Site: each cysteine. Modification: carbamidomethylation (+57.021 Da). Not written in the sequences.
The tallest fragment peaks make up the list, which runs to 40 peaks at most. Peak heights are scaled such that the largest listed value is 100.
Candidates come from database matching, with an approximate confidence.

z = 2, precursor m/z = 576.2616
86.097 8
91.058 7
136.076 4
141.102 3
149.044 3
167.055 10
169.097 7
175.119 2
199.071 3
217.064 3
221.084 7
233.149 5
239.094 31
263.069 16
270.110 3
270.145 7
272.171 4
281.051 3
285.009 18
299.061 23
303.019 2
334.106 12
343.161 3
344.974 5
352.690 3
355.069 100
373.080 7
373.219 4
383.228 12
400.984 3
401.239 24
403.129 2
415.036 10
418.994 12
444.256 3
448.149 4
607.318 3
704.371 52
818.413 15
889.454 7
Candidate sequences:
1. M[Oxidation]DANPYATPR	99%
Formula: C48H74N14O17S | Precursor error: +0.8 ppm | Cleavages seen: 8 of 9 | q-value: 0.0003 | Observed mass: 1150.509 Da
Peak labels:
86.097 8 ?
91.058 7 ?
136.076 4 imm(Y)
141.102 3 ?
149.044 3 ?
167.055 10 ?
169.097 7 ?
175.119 2 y(1)+
199.071 3 b(2)-CH4SO+
217.064 3 ?
221.084 7 ?
233.149 5 ?
239.094 31 ?
263.069 16 b(2)+
270.110 3 b(3)-CH4SO+
270.145 7 internal ATP
272.171 4 y(2)+
281.051 3 ?
285.009 18 ?
299.061 23 ?
303.019 2 ?
334.106 12 b(3)+
343.161 3 ?
344.974 5 ?
352.690 3 y(6)++
355.069 100 ?
373.080 7 ?
373.219 4 y(3)+
383.228 12 ?
400.984 3 ?
401.239 24 ?
403.129 2 ?
415.036 10 ?
418.994 12 ?
444.256 3 y(4)+
448.149 4 b(4)+
607.318 3 y(5)+
704.371 52 y(6)+
818.413 15 y(7)+
889.454 7 y(8)+

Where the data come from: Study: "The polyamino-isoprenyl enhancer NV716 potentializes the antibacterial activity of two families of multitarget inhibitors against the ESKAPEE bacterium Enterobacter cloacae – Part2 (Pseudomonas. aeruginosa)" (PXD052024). Taxonomy: Pseudomonas aeruginosa BWHPSA046. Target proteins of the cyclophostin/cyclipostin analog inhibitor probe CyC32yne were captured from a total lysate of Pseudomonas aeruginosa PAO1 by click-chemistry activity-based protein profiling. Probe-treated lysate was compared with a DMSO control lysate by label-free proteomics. The protein sample was treated with trypsin for digestion. Acquired on Q Exactive Plus. Where isotope peaks gave a fragment's charge, it was converted to its singly charged m/z.